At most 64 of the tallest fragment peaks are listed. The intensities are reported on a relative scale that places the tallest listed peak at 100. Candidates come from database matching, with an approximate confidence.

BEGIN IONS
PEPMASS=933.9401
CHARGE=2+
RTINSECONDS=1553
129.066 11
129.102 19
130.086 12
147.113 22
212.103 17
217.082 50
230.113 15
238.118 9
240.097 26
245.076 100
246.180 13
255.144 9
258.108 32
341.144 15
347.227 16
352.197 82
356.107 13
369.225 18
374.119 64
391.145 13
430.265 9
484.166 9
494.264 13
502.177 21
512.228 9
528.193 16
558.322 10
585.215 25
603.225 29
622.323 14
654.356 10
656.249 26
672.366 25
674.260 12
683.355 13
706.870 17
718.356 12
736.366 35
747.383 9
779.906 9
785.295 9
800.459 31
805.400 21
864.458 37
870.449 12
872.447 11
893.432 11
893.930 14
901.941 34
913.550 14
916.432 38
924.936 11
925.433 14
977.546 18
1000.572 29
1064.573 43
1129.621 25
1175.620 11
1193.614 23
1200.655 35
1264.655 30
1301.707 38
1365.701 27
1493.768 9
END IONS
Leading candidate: DEEQTAESIKNQM(ox)TVK
Confidence: 99%
Mods: oxidation on M13
Molecular formula: C75H127N21O32S
Theoretical neutral mass: 1865.8677 Da
Intensity explained: 77%
Residues the ladder does not order: D1-E2
Peak identities:
245.08  b2
374.12  b3
217.08  a2
1064.57  y9
1301.71  y12-CH4SO
864.46  y7
1200.66  y11-CH4SO
736.37  y6
901.94  precursor-CH4SO++
258.11  EQ internal
800.46  y7-CH4SO
1264.66  y11
603.23  b5
1000.57  y9-CH4SO
1365.70  y12
656.25  b6-H2O
240.10  EQ-H2O internal
1129.62  y10-CH4SO
672.37  y6-CH4SO
585.22  b5-H2O
1193.61  y10
147.11  y1
502.18  b4
129.10  y1-H2O
977.55  y8
212.10  QT-H2O internal
347.23  y3
230.11  QT internal
913.55  y8-CH4SO
622.32  y5
925.43  precursor-NH3++
494.26  y4
683.36  y12++
246.18  y2
356.11  b3-H2O
130.09  y1-NH3
718.36  y6-H2O
674.26  b6
924.94  precursor-H2O++
558.32  y5-CH4SO
430.27  y4-CH4SO
484.17  b4-H2O
1493.77  y13
785.30  b7-H2O
747.38  y13++

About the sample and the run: The sample was obtained from Homo sapiens. The digest was prepared with trypsin. Fragmentation mode: HCD.